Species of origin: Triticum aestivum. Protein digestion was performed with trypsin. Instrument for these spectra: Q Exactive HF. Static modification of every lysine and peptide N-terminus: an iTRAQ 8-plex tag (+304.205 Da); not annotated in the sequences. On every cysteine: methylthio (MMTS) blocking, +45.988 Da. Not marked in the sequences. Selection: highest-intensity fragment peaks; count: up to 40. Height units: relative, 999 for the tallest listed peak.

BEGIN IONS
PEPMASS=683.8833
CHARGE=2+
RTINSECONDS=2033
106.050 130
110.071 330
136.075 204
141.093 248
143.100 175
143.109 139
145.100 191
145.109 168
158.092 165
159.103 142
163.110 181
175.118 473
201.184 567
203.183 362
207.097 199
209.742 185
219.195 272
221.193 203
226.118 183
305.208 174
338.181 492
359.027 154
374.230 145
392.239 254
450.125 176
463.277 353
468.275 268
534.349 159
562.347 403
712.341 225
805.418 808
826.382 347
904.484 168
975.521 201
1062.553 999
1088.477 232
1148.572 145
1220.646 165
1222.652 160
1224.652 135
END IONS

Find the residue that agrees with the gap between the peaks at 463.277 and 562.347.
Delta = 99.070; match: valine (V) (residue mass 99.068).

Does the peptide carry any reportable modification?
Modifications to report: none.

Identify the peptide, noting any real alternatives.
SAVPGALEYR
Probability correct: 99%
Lower-ranked matches: none found

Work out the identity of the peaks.
805.42 y7
338.18 y2
175.12 y1
562.35 b3
463.28 b2
392.24 b1
136.08 immonium Y
975.52 y9
226.12 PGA internal
904.48 y8
158.09 y1-NH3
534.35 a3